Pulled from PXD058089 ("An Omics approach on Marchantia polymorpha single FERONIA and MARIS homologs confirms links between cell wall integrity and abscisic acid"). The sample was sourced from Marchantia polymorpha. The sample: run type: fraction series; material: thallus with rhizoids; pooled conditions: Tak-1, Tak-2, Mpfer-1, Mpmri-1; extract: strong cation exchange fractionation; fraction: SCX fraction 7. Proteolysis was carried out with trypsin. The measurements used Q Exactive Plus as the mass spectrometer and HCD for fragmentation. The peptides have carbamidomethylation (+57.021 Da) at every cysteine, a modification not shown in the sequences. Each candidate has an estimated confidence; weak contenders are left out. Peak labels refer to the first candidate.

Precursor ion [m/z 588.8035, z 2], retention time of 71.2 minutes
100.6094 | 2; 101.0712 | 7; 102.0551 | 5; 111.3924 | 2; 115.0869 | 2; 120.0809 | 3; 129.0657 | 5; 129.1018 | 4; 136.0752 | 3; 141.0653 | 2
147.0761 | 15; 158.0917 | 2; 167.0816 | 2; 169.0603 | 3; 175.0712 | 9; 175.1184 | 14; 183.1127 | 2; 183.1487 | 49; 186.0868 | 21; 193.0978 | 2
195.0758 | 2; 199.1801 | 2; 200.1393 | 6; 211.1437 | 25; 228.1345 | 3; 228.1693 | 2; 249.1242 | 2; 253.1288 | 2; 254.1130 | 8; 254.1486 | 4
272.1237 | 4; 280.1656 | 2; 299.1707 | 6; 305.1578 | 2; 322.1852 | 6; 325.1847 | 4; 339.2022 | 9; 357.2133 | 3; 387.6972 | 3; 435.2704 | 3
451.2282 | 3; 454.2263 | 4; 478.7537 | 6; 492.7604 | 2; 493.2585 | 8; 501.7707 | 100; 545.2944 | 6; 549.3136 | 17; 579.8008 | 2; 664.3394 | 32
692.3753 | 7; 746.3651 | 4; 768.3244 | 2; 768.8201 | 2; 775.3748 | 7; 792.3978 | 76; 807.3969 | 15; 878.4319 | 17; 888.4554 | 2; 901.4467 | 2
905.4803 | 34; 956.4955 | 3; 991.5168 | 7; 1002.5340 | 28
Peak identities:
y1+ 175.1184
y2+ 322.1852
y3+ 435.2704
y4+ 549.3136
y5+ 664.3394
y6+ 792.3978
y7+ 905.4803
y8+ 1002.5340
y8++ 501.7707
b2+ 175.0712
b3+ 272.1237
y1-NH3+ 158.0917
y2-NH3+ 305.1578
y6-NH3+ 775.3748
y6-H2O++ 387.6972
y7-NH3+ 888.4554
y8-H2O++ 492.7604
y8-NH3++ 493.2585
b3-H2O+ 254.1130
a2+ 147.0761
p-H2O++ 579.8008
internal-PL-CO 183.1487
internal-NL-CO 200.1393
internal-PL 211.1437
internal-NL 228.1345
internal-PLQ 339.2022
internal-PLQD 454.2263
immonium Q 101.0712
immonium F 120.0809
Sequence: SSPLQDNLFR, probability 0.99
Monoisotopic mass: 1175.5935 Da; Precursor mass error: -0.9 ppm; Bonds covered: 8 of 9; Organism: Marchantia polymorpha; Neutral mass: 1175.592 Da